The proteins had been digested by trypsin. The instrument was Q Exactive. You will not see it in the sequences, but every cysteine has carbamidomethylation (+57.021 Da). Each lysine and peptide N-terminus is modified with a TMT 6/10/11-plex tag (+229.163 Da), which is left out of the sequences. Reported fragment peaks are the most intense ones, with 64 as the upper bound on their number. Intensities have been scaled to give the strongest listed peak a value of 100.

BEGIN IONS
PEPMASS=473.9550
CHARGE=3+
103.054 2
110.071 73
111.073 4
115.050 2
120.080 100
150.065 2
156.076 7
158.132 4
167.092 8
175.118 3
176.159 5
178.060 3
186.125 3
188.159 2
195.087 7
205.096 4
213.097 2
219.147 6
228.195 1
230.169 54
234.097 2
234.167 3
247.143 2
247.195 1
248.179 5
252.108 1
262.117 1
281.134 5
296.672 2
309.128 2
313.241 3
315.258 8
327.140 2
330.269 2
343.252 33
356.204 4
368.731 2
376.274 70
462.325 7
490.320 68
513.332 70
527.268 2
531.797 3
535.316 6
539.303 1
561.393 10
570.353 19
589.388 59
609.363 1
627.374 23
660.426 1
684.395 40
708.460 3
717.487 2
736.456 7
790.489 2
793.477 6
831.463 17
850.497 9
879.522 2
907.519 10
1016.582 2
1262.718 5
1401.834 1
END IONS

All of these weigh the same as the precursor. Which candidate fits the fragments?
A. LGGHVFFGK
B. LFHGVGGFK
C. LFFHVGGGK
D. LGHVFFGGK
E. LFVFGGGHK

Selected: E, LFVFGGGHK. The b and y ion matches total 3 for A, 9 for B, 4 for C, 4 for D and 14 for E.

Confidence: 0.99
Peak labels:
| m/z | ion |
|---|---|
| 376.274 | y1 |
| 513.332 | y2 |
| 570.353 | y3 |
| 627.374 | y4 |
| 684.395 | y5 |
| 831.463 | y6 |
| 539.303 | y8^2 |
| 343.252 | b1 |
| 490.320 | b2 |
| 589.388 | b3 |
| 736.456 | b4 |
| 793.477 | b5 |
| 850.497 | b6 |
| 907.519 | b7 |
| 609.363 | y4-H2O |
| 315.258 | a1 |
| 462.325 | a2 |
| 561.393 | a3 |
| 708.460 | a4 |
| 879.522 | a7 |
| 115.050 | int(GG) |
| 167.092 | int(GH-CO) |
| 195.087 | int(GH) |
| 205.096 | int(FG) |
| 219.147 | int(FV-CO) |
| 247.143 | int(FV) |
| 252.108 | int(GGH) |
| 262.117 | int(FGG) |
| 309.128 | int(GGGH) |
| 110.071 | H immonium |
| 120.080 | F immonium |
| 230.169 | whole tag |
| 111.073 | H immonium isotope |